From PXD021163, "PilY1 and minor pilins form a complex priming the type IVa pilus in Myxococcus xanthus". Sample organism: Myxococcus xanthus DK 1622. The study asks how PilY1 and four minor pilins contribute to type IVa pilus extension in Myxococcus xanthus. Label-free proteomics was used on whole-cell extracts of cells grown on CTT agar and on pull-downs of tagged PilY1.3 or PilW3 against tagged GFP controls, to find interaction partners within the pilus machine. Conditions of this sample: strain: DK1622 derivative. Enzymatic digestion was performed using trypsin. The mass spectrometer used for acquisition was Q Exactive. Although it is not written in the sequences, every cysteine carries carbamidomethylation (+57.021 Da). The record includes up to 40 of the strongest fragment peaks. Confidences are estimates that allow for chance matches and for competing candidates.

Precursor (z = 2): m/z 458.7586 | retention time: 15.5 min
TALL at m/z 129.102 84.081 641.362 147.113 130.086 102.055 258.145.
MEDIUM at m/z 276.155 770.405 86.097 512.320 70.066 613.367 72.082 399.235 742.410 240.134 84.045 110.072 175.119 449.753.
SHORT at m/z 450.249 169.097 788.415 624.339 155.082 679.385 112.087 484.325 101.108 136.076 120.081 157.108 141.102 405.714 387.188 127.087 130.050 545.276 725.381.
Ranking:
1) RLELEEK (almost certain, 99%)
PTMs: none
Precursor mass error: +0.1 ppm
Backbone bonds with an ion: 4 of 6
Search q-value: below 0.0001
Source protein: Energy-dependent translational throttle protein EttA (mac1, Q1DEU5)
Position in protein: 256-262
Measured neutral mass: 915.503 Da
Stretches of unproven order: R1-E3
Fragment annotation:
84.045	immonium E-H2O
84.081	immonium K-NH3
86.097	immonium L/I
101.108	immonium K
102.055	immonium E
112.087	immonium R-NH3
129.102	y1-H2O
130.086	y1-NH3
147.113	y1
258.145	y2-H2O
276.155	y2
387.188	y3-H2O
399.235	b3
449.753	precursor-H2O++
450.249	precursor-NH3++
484.325	a4
512.320	b4
613.367	a5
624.339	b5-NH3
641.362	b5
742.410	a6
770.405	b6